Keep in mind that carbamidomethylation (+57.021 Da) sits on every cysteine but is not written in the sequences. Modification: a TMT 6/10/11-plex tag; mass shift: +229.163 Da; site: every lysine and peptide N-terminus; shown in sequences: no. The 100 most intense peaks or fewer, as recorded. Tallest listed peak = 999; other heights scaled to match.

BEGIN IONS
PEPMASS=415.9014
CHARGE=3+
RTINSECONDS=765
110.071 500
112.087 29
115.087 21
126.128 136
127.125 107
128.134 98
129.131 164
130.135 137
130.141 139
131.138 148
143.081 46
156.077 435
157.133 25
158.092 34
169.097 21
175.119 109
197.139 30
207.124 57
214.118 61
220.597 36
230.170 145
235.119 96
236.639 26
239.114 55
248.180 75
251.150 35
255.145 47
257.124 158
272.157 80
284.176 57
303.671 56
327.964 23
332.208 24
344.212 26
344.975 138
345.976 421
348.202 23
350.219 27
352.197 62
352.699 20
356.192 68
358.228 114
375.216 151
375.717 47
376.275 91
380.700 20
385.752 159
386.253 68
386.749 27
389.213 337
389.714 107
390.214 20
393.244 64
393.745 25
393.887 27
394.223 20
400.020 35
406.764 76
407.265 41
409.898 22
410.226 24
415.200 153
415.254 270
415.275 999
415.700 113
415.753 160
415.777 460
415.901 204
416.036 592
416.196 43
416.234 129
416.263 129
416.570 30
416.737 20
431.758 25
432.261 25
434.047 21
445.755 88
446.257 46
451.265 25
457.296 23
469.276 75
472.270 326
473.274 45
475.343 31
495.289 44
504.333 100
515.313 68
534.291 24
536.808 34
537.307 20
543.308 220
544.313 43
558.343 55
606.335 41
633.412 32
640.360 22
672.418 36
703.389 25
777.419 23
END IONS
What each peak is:
156.077 → y1
257.124 → y2
356.192 → y3
469.276 → y4
606.335 → y5
303.671 → y5^2+
703.389 → y6
352.197 → y6^2+
358.228 → b1
472.270 → b2
543.308 → b3
640.360 → b4
777.419 → b5
389.213 → b5^2+
445.755 → b6^2+
495.289 → b7^2+
239.114 → y2-18
451.265 → y4-18
380.700 → b5-17^2+
536.808 → b8-18^2+
515.313 → a3
409.898 → precursor-18^3+
410.226 → precursor-17^3+
415.901 → precursor^3+
169.097 → internal-AP
207.124 → internal-PH-28
235.119 → internal-PH
251.150 → internal-HL
348.202 → internal-PHL
350.219 → internal-HLV
110.071 → Imm-H
230.170 → cleaved tag
126.128 → reporter
127.125 → reporter
128.134 → reporter
129.131 → reporter
130.135 → reporter
130.141 → reporter
131.138 → reporter
352.699 → y6^2+ isotope
389.714 → b5^2+ isotope
390.214 → b5^2+ 2nd isotope
416.234 → precursor^3+ isotope
416.570 → precursor^3+ 2nd isotope
446.257 → b6^2+ isotope
473.274 → b2 isotope
537.307 → b8-18^2+ isotope
544.313 → b3 isotope
Proposed sequence: QNAPHLVTH
Chance of being right: 99%
Close rivals: none in contention
Theoretical neutral mass: 1244.6829 Da; Error: -0.4 ppm; Share of listed intensity explained: 47%; Cleavages seen: 8 of 8; Measured neutral mass: 1244.682 Da; Termini: one end was not made by the enzyme; Order not shown by the fragments: none

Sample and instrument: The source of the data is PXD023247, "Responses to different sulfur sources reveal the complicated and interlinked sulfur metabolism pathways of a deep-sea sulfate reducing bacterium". Origin (species): Oceanidesulfovibrio marinus. The digest was prepared with trypsin. Instrument used: Q Exactive Plus. Fragmentation used: HCD.